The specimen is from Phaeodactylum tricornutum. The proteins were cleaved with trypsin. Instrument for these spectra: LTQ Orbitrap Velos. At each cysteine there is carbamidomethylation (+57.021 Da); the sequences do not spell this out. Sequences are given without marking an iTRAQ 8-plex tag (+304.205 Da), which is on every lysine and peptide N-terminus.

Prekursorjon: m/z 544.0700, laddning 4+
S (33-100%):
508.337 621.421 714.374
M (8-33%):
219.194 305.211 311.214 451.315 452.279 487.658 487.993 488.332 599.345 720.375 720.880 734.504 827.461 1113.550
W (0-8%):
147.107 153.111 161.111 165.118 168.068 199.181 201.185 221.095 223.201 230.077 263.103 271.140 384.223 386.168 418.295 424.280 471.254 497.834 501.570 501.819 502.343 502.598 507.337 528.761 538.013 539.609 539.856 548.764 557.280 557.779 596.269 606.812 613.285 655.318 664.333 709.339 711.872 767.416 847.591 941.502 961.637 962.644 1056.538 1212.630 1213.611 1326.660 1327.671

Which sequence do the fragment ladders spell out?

At charge 4+, a precursor m/z of 544.0700 gives a neutral mass of 2172.251 Da.

y ions in order from the C-terminus, measured from water plus a proton (19.018):
y1 451.315: +432.297 = K(+304.21)
y2 508.337: +57.022 = G
y3 621.421: +113.084 = L/I
y4 734.504: +113.083 = L/I
y5 847.591: +113.087 = L/I
y6 961.637: +114.046 = N
Subtracting the last y ion from MH+: 1211.62 = an open gap

b ions: N-terminus first, starting mass one proton (1.007):
b1 452.279: +451.272 = F with the terminal +304.21
b2 599.345: +147.066 = F
b3 714.374: +115.029 = D
b4 827.461: +113.087 = L/I
b5 941.502: +114.041 = N
b6 1056.538: +115.036 = D
b7 1113.550: +57.012 = G
b8 1212.630: +99.080 = V
b9 1326.660: +114.030 = N

The matched peptide is FFDLNDGVNLLIGK, calculated mass 2172.240 Da. The steps do not tell L from I, so the letters chosen there are not shown by the ladders.

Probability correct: 99%
Assigned peaks: 230.077 = internal ND, 263.103 = internal FD, 271.140 = internal GVN, 305.211 = intact tag, 311.214 = y3++, 384.223 = internal GVNL, 386.168 = internal NDGV, 424.280 = a1, 451.315 = y1, 452.279 = b1, 508.337 = y2, 599.345 = b2, 621.421 = y3, 714.374 = b3, 734.504 = y4, 827.461 = b4, 847.591 = y5, 941.502 = b5, 961.637 = y6, 962.644 = y6 M+1, 1056.538 = b6, 1113.550 = b7, 1212.630 = b8, 1326.660 = b9, 1327.671 = b9 M+1